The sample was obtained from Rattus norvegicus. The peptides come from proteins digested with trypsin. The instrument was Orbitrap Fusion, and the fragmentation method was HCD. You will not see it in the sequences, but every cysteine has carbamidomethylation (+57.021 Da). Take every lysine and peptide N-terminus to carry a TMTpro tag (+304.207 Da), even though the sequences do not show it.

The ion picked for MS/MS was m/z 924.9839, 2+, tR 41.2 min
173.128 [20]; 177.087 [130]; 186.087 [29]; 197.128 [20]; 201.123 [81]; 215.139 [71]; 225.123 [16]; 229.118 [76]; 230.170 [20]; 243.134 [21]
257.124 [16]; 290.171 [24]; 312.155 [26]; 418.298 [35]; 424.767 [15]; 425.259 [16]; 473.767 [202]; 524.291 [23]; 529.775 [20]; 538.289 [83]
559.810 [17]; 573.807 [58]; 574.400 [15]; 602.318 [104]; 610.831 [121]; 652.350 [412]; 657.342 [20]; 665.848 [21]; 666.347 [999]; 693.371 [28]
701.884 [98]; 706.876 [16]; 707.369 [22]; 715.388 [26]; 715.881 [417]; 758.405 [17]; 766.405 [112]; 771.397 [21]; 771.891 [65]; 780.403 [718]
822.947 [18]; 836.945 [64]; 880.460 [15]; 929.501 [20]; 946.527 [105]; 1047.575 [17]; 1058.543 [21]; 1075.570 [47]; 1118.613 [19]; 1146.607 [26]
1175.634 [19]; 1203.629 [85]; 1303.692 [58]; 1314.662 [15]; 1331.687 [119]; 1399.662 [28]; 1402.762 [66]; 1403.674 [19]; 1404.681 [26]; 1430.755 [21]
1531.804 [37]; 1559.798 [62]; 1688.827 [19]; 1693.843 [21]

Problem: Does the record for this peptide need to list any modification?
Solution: None.

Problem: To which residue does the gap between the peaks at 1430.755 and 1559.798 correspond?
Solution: A difference of 129.043 is observed; it matches glutamate (E), residue mass 129.043.

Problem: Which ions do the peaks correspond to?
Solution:
m/z 666.347: b9^2
m/z 780.403: b11^2
m/z 715.881: b10^2
m/z 177.087: y2
m/z 1331.687: b9
m/z 946.527: b5
m/z 602.318: b8^2
m/z 1203.629: b8
m/z 201.123: int IS
m/z 229.118: int VE
m/z 215.139: int EI-CO
m/z 1402.762: a10
m/z 771.891: b11-NH3^2
m/z 836.945: b12^2
m/z 1559.798: b11
m/z 1303.692: a9
m/z 573.807: b7^2
m/z 1075.570: b6
m/z 1531.804: a11
m/z 418.298: b1
m/z 186.087: int GQ
m/z 1146.607: b7
m/z 290.171: y3
m/z 707.369: b10-NH3^2
m/z 1430.755: b10
m/z 771.397: b11-H2O^2
m/z 1058.543: b6-NH3
m/z 243.134: int EI
m/z 173.128: int IS-CO
m/z 929.501: b5-NH3
m/z 657.342: b9-H2O^2
m/z 1118.613: a7
m/z 1175.634: a8
m/z 1047.575: a6
m/z 706.876: b10-H2O^2
m/z 225.123: int EI-H2O
m/z 257.124: int AGQ
m/z 1314.662: b9-NH3
m/z 574.400: b2
m/z 880.460: b13^2

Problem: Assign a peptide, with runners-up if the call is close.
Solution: IREQDEAGQVEISA (prob. 0.99)